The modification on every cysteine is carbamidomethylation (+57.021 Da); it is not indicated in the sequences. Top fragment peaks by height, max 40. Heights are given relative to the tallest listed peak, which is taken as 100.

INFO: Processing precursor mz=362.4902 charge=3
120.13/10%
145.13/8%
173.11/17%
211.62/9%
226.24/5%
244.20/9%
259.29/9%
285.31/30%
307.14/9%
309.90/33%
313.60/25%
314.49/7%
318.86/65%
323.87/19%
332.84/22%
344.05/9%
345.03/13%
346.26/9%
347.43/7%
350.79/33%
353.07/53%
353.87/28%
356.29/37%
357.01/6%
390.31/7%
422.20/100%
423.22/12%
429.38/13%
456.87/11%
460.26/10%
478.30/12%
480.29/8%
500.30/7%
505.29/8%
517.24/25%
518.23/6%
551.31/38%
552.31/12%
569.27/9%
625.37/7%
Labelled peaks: imm(F) at 120.13, y3^2 at 211.62, b2-H2O at 226.24, b2 at 244.20, b5^2 at 259.29, y4^2 at 285.31, y2 at 307.14, y5^2 at 313.60, b6-H2O^2 at 323.87, b6^2 at 332.84, b7^2 at 390.31, y3 at 422.20, y3 isotope at 423.22, b4 at 460.26, b5-NH3 at 500.30, b5 at 517.24, b5 isotope at 518.23, y4 at 569.27
Likeliest peptide: DKSEGFDCK 99%
Modified residues: only the fixed ones | Matched intensity: 43% | Bond coverage: 5 of 8 | Observed mass: 1084.449 Da | Residues the ladder does not order: D1-K2, S3-E4, C8-K9

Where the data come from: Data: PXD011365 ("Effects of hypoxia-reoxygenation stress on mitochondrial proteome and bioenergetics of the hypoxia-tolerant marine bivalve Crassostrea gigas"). Organism: Magallana gigas. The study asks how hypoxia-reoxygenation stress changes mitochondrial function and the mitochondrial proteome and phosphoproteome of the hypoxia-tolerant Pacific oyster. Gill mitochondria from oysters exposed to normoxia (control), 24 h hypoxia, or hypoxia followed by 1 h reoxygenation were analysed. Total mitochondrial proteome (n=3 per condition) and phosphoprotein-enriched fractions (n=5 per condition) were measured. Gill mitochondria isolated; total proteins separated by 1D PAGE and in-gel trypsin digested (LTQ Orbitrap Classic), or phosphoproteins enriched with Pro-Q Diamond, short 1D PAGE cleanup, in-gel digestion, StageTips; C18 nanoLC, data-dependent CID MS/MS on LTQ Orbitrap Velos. The sample: material: gill mitochondria; extract: phosphoprotein-enriched mitochondrial proteins. Proteolysis was carried out with trypsin. The fragment scans are low resolution (about ±0.5 m/z).